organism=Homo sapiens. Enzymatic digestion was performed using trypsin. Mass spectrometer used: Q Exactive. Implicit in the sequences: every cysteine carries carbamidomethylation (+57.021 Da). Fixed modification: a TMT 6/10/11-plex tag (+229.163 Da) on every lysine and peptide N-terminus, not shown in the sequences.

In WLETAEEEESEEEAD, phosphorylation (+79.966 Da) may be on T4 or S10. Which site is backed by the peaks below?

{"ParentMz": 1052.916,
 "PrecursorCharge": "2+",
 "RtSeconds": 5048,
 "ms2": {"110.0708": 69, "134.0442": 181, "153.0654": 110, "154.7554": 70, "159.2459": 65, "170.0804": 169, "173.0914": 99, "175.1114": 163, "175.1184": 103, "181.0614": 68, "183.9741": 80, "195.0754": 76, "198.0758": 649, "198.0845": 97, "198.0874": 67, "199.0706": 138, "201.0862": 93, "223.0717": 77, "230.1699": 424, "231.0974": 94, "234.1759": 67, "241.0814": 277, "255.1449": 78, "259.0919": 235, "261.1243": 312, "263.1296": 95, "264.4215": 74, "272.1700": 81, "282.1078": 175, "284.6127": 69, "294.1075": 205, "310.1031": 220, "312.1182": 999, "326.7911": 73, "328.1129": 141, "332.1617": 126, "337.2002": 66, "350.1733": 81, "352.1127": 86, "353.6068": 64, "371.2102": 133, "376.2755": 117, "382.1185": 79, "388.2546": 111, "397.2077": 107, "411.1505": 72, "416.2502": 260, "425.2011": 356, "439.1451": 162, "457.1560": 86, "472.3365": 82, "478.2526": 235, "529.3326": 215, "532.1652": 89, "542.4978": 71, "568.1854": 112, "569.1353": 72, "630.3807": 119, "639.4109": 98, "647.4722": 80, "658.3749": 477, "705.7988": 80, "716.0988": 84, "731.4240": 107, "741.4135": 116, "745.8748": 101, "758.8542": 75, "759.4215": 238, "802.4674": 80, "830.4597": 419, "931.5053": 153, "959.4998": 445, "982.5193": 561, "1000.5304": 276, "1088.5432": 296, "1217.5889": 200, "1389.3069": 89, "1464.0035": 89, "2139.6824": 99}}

The fragment evidence, b5+ at 830.4597, b6+ at 959.4998 and b7+ at 1088.5432, agrees with S10 but not with T4. S10 bears the modification, and the peptide is WLETAEEEES(ph)EEEAD.

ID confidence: 0.99
Assigned peaks:
- y1+ +D, 134.04
- b1+ +W, 416.25
- b2+ +L, 529.33
- b3+ +E, 658.37
- b4+ +T, 759.42
- b5+ +A, 830.46
- b6+ +E, 959.50
- b7+ +E, 1088.54
- b8+ +E, 1217.59
- b4-H2O+, 741.41
- a1+, 388.25
- a3+, 630.38
- a4+, 731.42
- a5+, 802.47
- a6+, 931.51
- tag ion, 230.17